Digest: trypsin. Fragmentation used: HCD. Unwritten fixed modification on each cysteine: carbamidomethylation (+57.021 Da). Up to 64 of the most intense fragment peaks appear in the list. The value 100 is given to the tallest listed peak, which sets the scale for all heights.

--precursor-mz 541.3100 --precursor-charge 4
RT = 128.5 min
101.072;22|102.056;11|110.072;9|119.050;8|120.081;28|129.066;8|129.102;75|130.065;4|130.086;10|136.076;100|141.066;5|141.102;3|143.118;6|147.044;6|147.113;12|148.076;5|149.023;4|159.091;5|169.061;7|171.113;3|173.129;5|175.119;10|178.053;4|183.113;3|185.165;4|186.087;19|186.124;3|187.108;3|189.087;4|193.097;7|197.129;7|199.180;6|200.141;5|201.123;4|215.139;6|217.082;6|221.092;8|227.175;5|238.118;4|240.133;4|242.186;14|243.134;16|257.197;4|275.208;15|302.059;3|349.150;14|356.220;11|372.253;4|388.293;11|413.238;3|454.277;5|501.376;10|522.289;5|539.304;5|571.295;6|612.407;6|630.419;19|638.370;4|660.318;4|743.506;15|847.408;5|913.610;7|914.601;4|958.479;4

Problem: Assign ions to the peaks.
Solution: y1 = 147.11 | y2 = 275.21 | y3 = 388.29 | y4 = 501.38 | y5 = 630.42 | y6 = 743.51 | y6^2 = 372.25 | y8 = 913.61 | b2 = 221.09 | b3 = 349.15 | y1-H2O = 129.10 | y1-NH3 = 130.09 | y2-H2O = 257.20 | y5-H2O = 612.41 | a2 = 193.10 | int LIE = 356.22 | int GLIE = 413.24 | Imm-Q = 101.07 | Imm-E = 102.06 | Imm-Y = 136.08

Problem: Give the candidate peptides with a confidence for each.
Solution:
  YGQLSEKVSEQGLIEILKK | firm

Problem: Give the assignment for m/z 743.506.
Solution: mz=743.506; ion=y6; description=the last 6 residues (IEILKK), charge 1+

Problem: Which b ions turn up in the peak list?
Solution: b2 and b3.

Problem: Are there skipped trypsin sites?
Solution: Yes; the enzyme missed 2, after K7 and K18.